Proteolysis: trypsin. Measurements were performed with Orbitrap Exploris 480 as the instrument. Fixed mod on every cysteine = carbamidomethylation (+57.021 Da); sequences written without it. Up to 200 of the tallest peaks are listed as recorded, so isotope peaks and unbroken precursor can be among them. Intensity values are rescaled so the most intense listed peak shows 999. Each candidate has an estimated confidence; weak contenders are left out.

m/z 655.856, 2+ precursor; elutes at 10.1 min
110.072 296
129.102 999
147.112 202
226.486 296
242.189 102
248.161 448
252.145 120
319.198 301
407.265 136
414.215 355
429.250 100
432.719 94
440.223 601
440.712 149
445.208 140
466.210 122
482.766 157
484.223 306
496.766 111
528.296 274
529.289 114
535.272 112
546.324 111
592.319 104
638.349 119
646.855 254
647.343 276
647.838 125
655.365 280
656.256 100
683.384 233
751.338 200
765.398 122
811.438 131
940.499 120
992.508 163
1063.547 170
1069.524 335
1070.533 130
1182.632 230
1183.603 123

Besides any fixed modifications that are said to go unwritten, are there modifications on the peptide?
Modifications to report: none.

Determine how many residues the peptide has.
The peptide has 11 residues.

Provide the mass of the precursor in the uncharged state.
In daltons, 1309.697, from (m/z − 1.00728) × 2.

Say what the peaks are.
110.072 (Imm-H) | 129.102 (y1-18) | 147.112 (y1) | 242.189 (b2) | 248.161 (y2) | 319.198 (y3) | 440.223 (b7^2) | 496.766 (b8^2) | 529.289 (y5-17) | 535.272 (y9^2) | 546.324 (y5) | 646.855 (prec-18^2) | 647.343 (prec-17^2) | 647.838 (prec-17^2+i) | 683.384 (y6) | 765.398 (b6) | 811.438 (y7) | 940.499 (y8) | 992.508 (b8) | 1063.547 (b9) | 1069.524 (y9) | 1070.533 (y9+i) | 1182.632 (y10)

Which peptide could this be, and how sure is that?
1. KLEEQHNIATK 99%

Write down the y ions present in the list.
y1, y2, y3, y5, y6, y7, y8, y9 and y10.